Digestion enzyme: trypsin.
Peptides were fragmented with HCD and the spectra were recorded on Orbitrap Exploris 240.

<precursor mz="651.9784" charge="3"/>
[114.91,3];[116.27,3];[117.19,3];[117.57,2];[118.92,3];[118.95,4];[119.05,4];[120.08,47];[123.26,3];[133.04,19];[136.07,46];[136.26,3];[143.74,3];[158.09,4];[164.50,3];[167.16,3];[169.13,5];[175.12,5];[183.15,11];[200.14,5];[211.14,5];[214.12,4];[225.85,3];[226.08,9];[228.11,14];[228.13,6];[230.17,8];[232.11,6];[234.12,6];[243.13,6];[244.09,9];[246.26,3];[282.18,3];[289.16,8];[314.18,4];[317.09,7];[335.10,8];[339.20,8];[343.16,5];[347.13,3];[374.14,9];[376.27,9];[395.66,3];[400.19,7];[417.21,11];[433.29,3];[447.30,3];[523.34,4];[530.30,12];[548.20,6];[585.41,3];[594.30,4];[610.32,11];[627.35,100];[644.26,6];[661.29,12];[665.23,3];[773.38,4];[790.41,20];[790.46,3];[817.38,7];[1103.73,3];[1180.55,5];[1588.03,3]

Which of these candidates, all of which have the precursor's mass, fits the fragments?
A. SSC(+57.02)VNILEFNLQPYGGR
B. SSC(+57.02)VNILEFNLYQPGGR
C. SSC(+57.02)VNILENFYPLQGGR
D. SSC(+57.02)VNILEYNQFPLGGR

Select C (SSC(+57.02)VNILENFYPLQGGR). Matched b and y ions per candidate: 6 for A, 6 for B, 10 for C and 6 for D.

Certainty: 0.99
Annotated peaks: y6+ (627.35); immonium F (120.08); immonium Y (136.07); y7+ (790.41); immonium C(cam) (133.04); b6+ (661.29); y5+ (530.30); internal-PL-CO (183.15); y4+ (417.21); y6-NH3+ (610.32); internal-C(+57.02)VN (374.14); internal-EN (244.09); internal-EN-H2O (226.08); y3+ (289.16); b3+ (335.10); internal-PLQ (339.20); y4-NH3+ (400.19); b3-H2O+ (317.09); internal-NI (228.13); internal-LE (243.13); b6-NH3+ (644.26); b5+ (548.20); y10+ (1180.55); y1+ (175.12); internal-NI-CO (200.14); internal-PL (211.14); y1-NH3+ (158.09); y7-NH3+ (773.38); y6++ (314.18); internal-VN (214.12)